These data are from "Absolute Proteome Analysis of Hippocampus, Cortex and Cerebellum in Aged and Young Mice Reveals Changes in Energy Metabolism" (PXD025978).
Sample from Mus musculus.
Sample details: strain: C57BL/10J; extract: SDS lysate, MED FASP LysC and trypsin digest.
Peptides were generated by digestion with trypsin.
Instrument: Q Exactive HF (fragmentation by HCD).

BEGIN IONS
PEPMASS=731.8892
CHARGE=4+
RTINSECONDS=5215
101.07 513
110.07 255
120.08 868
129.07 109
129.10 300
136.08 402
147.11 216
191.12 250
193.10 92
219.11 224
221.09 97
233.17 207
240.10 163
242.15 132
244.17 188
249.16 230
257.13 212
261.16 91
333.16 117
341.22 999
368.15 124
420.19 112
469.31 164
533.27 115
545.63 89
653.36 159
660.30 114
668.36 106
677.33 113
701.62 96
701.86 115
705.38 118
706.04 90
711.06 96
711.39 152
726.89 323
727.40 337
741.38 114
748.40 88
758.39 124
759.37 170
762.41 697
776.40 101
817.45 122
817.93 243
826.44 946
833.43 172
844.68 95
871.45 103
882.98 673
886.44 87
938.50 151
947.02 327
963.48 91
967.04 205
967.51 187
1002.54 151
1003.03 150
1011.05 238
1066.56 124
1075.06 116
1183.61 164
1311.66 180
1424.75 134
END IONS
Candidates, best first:
- FANSLSGVQQQLQAFSTYRTVEKPPK (firm)
PTMs: none
Bond coverage: 17 of 25
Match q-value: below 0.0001
Protein match: Spectrin beta chain, erythrocytic (Sptb, P15508)
Protein's organism: Mus musculus
Precursor neutral mass: 2923.528 Da
Labelled peaks:
147.11 → y1
244.17 → y2
341.22 → y3
469.31 → y4
653.36 → y11++
726.89 → y12++
762.41 → y13++
826.44 → y14++
882.98 → y15++
947.02 → y16++
1011.05 → y17++
1075.06 → y18++
219.11 → b2
333.16 → b3
420.19 → b4
533.27 → b5
677.33 → b7
129.10 → y1-H2O
817.45 → y14-H2O++
817.93 → y14-NH3++
938.50 → y16-NH3++
1002.54 → y17-NH3++
1066.56 → y18-NH3++
660.30 → b7-NH3
758.39 → b8-H2O
759.37 → b8-NH3
886.44 → b9-H2O
191.12 → a2
242.15 → QL internal
257.13 → QQ internal
101.07 → Q immonium
120.08 → F immonium
136.08 → Y immonium
727.40 → y12++ 13C